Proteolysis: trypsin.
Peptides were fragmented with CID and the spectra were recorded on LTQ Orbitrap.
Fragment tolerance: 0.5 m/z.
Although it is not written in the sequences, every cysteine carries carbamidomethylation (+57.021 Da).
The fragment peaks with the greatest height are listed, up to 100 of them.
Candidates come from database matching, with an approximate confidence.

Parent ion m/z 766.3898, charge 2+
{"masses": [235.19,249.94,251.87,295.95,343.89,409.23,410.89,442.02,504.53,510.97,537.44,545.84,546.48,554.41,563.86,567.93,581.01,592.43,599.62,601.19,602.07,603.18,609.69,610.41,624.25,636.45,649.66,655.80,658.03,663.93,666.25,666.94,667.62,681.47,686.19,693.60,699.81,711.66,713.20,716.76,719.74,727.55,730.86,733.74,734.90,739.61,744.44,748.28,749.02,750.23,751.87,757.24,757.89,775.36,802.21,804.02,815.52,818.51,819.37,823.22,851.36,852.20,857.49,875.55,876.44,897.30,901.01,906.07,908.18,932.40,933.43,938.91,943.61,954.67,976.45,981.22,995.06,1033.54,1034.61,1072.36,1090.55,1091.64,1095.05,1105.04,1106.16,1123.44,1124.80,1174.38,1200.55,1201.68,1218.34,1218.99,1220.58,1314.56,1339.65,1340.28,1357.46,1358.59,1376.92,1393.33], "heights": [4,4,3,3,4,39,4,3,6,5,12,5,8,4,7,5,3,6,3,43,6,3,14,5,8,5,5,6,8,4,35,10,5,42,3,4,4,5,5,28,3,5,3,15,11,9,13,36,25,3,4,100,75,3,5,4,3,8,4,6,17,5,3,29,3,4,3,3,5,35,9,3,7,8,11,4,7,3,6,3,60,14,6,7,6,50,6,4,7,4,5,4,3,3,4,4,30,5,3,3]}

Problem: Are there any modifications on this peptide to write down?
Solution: Nope.

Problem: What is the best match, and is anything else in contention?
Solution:
* VTIQGTGGHGSQPHR [99%]

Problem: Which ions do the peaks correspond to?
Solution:
- y3, 409.23
- y4, 537.44
- y5, 624.25
- y6, 681.47
- y7, 818.51
- y8, 875.55
- y9, 932.40
- y10, 1033.54
- y11, 1090.55
- y12^2+, 609.69
- y13^2+, 666.25
- y14^2+, 716.76
- b9, 851.36
- b12, 1123.44
- b13, 1220.58
- b14, 1357.46
- y8-H2O, 857.49
- y12-H2O, 1200.55
- b14-H2O, 1339.65
- precursor-H2O^2+, 757.24
- y7 iso1, 819.37
- b9 iso1, 852.20
- y8 iso1, 876.44
- y9 iso1, 933.43
- y11 iso1, 1091.64
- b14 iso1, 1358.59